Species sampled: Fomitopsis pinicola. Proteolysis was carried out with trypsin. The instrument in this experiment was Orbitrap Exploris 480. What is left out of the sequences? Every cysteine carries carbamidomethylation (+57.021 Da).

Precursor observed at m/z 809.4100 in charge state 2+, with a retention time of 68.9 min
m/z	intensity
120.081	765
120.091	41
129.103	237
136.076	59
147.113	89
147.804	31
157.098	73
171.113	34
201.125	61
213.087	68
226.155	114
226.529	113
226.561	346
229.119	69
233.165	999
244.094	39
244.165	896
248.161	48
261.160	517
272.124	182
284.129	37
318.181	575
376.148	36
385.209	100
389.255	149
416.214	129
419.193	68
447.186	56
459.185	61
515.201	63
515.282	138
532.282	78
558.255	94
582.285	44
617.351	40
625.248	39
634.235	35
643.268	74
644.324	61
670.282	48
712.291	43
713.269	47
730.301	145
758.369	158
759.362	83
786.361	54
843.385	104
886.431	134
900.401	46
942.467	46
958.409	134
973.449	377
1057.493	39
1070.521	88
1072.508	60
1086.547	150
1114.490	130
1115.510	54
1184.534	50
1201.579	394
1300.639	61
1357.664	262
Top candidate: FLGVDLSQNEVGDPK - 99%
Mods: none; Molecular formula: C71H112N18O25; Intensity explained: 73%; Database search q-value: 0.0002; Measured neutral mass: 1616.805 Da; Order not shown by the fragments: F1-L2, G12-D13
Annotated peaks: {"120.081": "imm F", "129.103": "y1-H2O", "147.113": "y1", "157.098": "GV internal", "171.113": "LG internal", "201.125": "LS internal", "213.087": "DP internal", "226.155": "y2-H2O", "229.119": "DL internal", "233.165": "a2", "244.094": "NE internal", "244.165": "y2", "261.160": "b2", "272.124": "GVD internal", "318.181": "b3", "385.209": "LGVD internal", "416.214": "y4", "459.185": "SQNE internal", "515.282": "y5", "532.282": "b5", "644.324": "y6", "758.369": "y7", "886.431": "y8", "973.449": "y9", "1086.547": "y10", "1184.534": "y11-NH3", "1201.579": "y11", "1300.639": "y12", "1357.664": "y13"}